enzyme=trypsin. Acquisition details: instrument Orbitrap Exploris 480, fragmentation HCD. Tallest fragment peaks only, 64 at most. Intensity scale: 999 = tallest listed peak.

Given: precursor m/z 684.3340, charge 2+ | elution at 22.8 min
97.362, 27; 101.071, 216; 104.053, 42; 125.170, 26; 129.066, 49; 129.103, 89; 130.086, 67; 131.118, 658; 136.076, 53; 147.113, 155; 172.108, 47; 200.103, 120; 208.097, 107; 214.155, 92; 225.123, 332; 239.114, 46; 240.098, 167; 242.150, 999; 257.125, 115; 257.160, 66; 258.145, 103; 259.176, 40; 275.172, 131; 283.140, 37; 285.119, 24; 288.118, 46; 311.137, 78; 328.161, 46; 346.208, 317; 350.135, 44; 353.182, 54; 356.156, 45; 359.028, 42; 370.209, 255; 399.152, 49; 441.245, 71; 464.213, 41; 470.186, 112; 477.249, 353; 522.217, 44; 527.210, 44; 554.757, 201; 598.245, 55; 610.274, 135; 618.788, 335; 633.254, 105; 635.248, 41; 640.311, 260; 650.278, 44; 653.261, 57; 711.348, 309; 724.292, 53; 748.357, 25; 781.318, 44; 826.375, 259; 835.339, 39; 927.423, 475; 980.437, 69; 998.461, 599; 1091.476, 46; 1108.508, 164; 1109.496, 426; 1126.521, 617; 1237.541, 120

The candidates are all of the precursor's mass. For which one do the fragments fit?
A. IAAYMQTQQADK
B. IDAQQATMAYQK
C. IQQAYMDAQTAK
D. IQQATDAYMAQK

Answer: D
The counts of b and y ions that match are 1 for A, 3 for B, 8 for C and 14 for D.

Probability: 99%
Peak annotations:
* 101.071 = imm(Q)
* 104.053 = imm(M)
* 129.103 = y_1-H2O
* 130.086 = y_1-NH3
* 136.076 = imm(Y)
* 147.113 = y_1
* 172.108 = internal QA-CO
* 200.103 = internal QA
* 214.155 = a_2
* 225.123 = b_2-NH3
* 242.150 = b_2
* 257.125 = internal QQ
* 257.160 = y_2-H2O
* 258.145 = y_2-NH3
* 275.172 = y_2
* 288.118 = internal ATD
* 328.161 = internal QQA
* 346.208 = y_3
* 350.135 = internal DAY
* 353.182 = b_3-NH3
* 370.209 = b_3
* 441.245 = b_4
* 464.213 = y_8²⁺
* 477.249 = y_4
* 554.757 = y_10-H2O²⁺
* 618.788 = y_11-H2O²⁺
* 640.311 = y_5
* 711.348 = y_6
* 826.375 = y_7
* 927.423 = y_8
* 998.461 = y_9
* 1108.508 = y_10-H2O
* 1109.496 = y_10-NH3
* 1126.521 = y_10
* 1237.541 = y_11-NH3